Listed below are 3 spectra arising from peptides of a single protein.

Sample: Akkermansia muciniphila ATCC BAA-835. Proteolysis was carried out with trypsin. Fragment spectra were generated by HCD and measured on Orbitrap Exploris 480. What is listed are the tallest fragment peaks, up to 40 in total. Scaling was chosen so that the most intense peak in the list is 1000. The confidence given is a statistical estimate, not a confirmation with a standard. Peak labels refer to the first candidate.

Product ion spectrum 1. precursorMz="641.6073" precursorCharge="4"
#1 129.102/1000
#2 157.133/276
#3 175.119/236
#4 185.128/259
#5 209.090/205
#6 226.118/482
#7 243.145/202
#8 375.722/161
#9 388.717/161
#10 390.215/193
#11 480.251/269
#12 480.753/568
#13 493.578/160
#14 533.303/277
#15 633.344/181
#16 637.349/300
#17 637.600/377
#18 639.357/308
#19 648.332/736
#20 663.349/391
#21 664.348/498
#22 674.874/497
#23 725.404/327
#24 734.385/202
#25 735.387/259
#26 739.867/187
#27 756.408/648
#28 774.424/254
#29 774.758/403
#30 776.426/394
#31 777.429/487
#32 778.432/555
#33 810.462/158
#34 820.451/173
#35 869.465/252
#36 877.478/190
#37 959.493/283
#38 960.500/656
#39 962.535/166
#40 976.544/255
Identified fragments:
- y1+, 175.119
- b2-NH3+, 226.118
- b2+, 243.145
- y7++, 388.717
- b3+, 390.215
- y5+, 533.303
- parent-NH3++++, 637.349
- parent-NH3++++ M+1, 637.600
- y12++, 639.357
- y6+, 648.332
- y13++, 674.874
- y20+++, 725.404
- y14++, 756.408
- y21+++, 774.424
- y21+++ M+1, 774.758
- y7+, 776.426
- b7+, 810.462
- y15++, 820.451
- y16++, 877.478
- y9+, 976.544
Peptide call: NKFHALVNKYASTLSIKDSLSAR (99%)
Probable second peptide in the scan: LAPGKFYALPQAPQQYK (3+), giving b2+ 185.128, y5+ 663.349, y6+ 734.385, b7+ 777.429, y8+ 959.493

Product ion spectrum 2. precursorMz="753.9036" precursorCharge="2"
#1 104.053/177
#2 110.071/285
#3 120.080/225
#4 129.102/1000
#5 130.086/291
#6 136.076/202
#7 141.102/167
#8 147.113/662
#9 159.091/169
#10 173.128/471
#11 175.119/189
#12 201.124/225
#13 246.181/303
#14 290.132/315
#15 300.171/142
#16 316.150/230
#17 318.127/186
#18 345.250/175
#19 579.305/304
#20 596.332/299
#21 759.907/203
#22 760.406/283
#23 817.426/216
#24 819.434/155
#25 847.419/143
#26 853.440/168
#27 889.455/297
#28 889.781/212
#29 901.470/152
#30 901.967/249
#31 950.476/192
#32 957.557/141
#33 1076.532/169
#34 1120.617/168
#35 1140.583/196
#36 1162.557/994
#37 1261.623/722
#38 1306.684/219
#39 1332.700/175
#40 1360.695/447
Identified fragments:
- imm. M, 104.053
- y1-H2O+, 129.102
- y1-NH3+, 130.086
- imm. Y, 136.076
- y1+, 147.113
- a2+, 173.128
- b2+, 201.124
- y2+, 246.181
- b3+, 316.150
- y3+, 345.250
- y10++, 596.332
- b7+, 819.434
- b8+, 950.476
- y8+, 957.557
- y9+, 1120.617
- b10+, 1162.557
- b11+, 1261.623
- y11+, 1306.684
- a12+, 1332.700
- b12+, 1360.695
Peptide call: SLDAYLRMPDVVK (99%)

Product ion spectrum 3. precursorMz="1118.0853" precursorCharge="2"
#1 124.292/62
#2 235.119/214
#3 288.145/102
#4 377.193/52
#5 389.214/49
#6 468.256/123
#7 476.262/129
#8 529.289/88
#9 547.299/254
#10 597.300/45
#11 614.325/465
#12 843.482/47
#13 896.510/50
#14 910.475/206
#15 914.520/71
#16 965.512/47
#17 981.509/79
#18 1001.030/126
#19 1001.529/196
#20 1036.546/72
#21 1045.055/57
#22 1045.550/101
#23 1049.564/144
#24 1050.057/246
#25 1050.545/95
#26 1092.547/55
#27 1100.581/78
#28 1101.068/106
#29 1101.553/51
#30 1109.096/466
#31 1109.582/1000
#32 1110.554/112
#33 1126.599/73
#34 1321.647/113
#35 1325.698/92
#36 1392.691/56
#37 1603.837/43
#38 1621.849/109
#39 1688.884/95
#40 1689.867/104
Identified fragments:
- b2+, 235.119
- b3-H2O+, 288.145
- b4+, 377.193
- y3+, 389.214
- internal-PQNK, 468.256
- b5+, 476.262
- b6-H2O+, 529.289
- b6+, 547.299
- y5-NH3+, 597.300
- y5+, 614.325
- b9+, 843.482
- b10-H2O+, 896.510
- y8+, 910.475
- b10+, 914.520
- y19++, 965.512
- y9+, 981.509
- y20++, 1001.030
- y20++ M+1, 1001.529
- b21-NH3++, 1036.546
- b21++, 1045.055
- b21++ M+1, 1045.550
- y21++, 1049.564
- y21++ M+1, 1050.057
- y10-NH3+, 1092.547
- b12+, 1126.599
- y12+, 1321.647
- b14+, 1325.698
- y13+, 1392.691
- b17-H2O+, 1603.837
- b17+, 1621.849
- y16+, 1688.884
Peptide call: HPAAVAPAKAPDQAPAQPQNKQ (99%)

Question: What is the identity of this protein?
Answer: Tetratricopeptide repeat protein (Amuc_0543, B2UP11).

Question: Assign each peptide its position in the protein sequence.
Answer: NKFHALVNKYASTLSIKDSLSAR (97-119), SLDAYLRMPDVVK (241-253), HPAAVAPAKAPDQAPAQPQNKQ (319-340).

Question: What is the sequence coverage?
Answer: 58 of the 340 residues, or 17%.